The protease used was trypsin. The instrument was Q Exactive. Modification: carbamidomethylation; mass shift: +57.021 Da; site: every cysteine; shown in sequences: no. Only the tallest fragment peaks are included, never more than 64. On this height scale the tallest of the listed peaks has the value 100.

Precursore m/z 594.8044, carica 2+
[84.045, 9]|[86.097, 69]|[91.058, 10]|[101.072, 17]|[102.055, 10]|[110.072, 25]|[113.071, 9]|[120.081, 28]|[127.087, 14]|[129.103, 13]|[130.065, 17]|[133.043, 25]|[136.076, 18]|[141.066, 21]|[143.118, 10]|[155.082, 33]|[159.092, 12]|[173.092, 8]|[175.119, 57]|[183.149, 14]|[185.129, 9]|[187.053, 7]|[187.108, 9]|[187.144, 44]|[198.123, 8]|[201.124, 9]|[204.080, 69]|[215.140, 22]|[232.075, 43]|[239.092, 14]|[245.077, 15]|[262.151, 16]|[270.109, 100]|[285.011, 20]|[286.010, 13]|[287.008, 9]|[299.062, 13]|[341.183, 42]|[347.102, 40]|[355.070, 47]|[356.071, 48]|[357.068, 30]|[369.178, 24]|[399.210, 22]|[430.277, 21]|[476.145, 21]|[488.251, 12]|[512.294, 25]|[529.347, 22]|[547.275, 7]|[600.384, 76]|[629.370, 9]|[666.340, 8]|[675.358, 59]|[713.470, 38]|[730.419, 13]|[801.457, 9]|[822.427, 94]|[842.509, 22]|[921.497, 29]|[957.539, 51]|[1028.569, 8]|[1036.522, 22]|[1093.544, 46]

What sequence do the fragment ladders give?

Precursor m/z = 594.8044, charge = 2+, neutral mass = 1187.594 Da.

We read the y series from the C-terminus, starting from water plus a proton (19.018):
y1 175.119: +156.101 = R
y ion 430.277: +255.158 = possibly R + V (order not shown)
y ion 529.347: +99.070 = V
y ion 600.384: +71.037 = A
y ion 713.470: +113.086 = L/I
y ion 842.509: +129.039 = E
y ion 957.539: +115.030 = D
y ion 1028.569: +71.030 = A
Subtract the last y ion from the whole peptide (MH+): 160.03 = C(+57.02)

b ions: N-terminus first, starting mass one proton (1.007):
b2 232.075: +231.068 = possibly A + C(+57.02) (order not shown)
b3 347.102: +115.027 = D
b4 476.145: +129.043 = E

So far the sequence reads CADELAV<255.158>R, with masses in place of the unread parts. Leu and Ile weigh the same, so both are written L.

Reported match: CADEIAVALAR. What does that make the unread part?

The gap of 255.158 is ALA, calculated 255.158.
The whole peptide comes to 1187.597 Da, against 1187.594 measured.

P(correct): 0.99
Peaks accounted for: 84.045 (imm E-H2O) | 86.097 (imm L/I) | 102.055 (imm E) | 133.043 (a1) | 175.119 (y1) | 204.080 (a2) | 232.075 (b2) | 347.102 (b3) | 430.277 (y4) | 476.145 (b4) | 529.347 (y5) | 600.384 (y6) | 713.470 (y7) | 842.509 (y8) | 957.539 (y9) | 1028.569 (y10)